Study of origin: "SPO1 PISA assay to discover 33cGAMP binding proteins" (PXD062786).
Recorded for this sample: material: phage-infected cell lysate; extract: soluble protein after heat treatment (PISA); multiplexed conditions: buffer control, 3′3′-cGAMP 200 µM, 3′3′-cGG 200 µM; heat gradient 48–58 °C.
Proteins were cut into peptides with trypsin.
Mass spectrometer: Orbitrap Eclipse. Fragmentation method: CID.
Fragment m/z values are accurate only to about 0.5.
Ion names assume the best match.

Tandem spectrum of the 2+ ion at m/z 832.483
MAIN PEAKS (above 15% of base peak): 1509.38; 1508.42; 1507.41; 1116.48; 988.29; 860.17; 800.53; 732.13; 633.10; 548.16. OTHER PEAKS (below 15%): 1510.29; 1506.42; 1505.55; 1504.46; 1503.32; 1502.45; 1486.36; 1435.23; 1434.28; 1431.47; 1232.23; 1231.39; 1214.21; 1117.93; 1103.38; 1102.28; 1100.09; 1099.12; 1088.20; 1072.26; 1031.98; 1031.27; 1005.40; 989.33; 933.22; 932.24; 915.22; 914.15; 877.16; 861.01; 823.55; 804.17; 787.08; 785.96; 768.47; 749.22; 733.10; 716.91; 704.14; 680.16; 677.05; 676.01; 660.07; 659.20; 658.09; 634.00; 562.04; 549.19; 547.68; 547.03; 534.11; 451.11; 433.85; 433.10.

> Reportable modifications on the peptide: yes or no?
Yes: a TMTpro tag on the N-terminus and a TMTpro tag on K9.

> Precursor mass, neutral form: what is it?
1662.951 Da, from (m/z − 1.00728) × 2.

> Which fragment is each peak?
451.11 y1 | 548.16 y2 | 804.17 y4 | 932.24 y5 | 1031.27 y6 | 1102.28 y7 | 1231.39 y8 | 433.10 b1 | 562.04 b2 | 633.10 b3 | 732.13 b4 | 860.17 b5 | 988.29 b6 | 1116.48 b7 | 658.09 y3-H2O | 659.20 y3-NH3 | 915.22 y5-NH3 | 534.11 a2 | 704.14 a4 | 823.55 precursor-H2O^2 | 549.19 y2+i | 634.00 b3+i | 660.07 y3-NH3+i | 733.10 b4+i | 861.01 b5+i | 933.22 y5+i | 989.33 b6+i | 1103.38 y7+i | 1232.23 y8+i

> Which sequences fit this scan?
[TMTpro]-QEAVQQQPK[TMTpro] - 0.99